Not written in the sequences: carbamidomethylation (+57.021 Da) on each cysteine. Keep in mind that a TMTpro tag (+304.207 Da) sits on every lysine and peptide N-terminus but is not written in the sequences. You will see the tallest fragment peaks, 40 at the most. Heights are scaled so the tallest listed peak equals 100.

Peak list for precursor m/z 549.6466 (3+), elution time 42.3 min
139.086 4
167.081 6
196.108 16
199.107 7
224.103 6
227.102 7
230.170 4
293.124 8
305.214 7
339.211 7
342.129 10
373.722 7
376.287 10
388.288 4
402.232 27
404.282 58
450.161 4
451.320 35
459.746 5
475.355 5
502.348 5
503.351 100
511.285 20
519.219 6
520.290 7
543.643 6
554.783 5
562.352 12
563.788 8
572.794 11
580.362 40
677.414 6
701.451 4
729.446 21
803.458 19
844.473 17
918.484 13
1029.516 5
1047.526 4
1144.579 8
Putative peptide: VVPEDGS(-h2o)PEK, fairly confident, 90%
Calculated monoisotopic mass: 1645.9172 Da; Mass error: +0.4 ppm; Intensity explained: 86%; Bond coverage: 9 of 9; Protein match: A-kinase anchor protein 17A (AKAP17A, Q02040); Location: 531-540; Measured neutral mass: 1645.918 Da; Order not shown by the fragments: none
Identified fragments: y1 at 451.320, y2 at 580.362, y3 at 677.414, y3^2+ at 339.211, y4^2+ at 373.722, y5 at 803.458, y5^2+ at 402.232, y6 at 918.484, y6^2+ at 459.746, y7 at 1047.526, y8 at 1144.579, y8^2+ at 572.794, b1 at 404.282, b2 at 503.351, b4 at 729.446, b5 at 844.473, y2-H2O at 562.352, y7-H2O at 1029.516, y8-H2O^2+ at 563.788, a1 at 376.287, a2 at 475.355, a4 at 701.451, p-H2O^3+ at 543.643, int. S(-h2o)P-CO at 139.086, int. S(-h2o)P at 167.081, int. PE-CO at 199.107, int. GS(-h2o)P at 224.103, int. PE at 227.102, int. PED at 342.129, cleaved tag at 305.214

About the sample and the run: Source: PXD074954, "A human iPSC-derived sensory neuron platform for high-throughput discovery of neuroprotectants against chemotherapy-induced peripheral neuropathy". The sample derives from Homo sapiens. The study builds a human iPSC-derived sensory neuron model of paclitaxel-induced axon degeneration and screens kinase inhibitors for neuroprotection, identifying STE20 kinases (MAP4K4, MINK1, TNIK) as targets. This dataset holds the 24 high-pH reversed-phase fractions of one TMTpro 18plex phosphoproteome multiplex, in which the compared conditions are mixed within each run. Peptides were produced with trypsin as the protease. Fragment spectra were generated by HCD and measured on Orbitrap Ascend.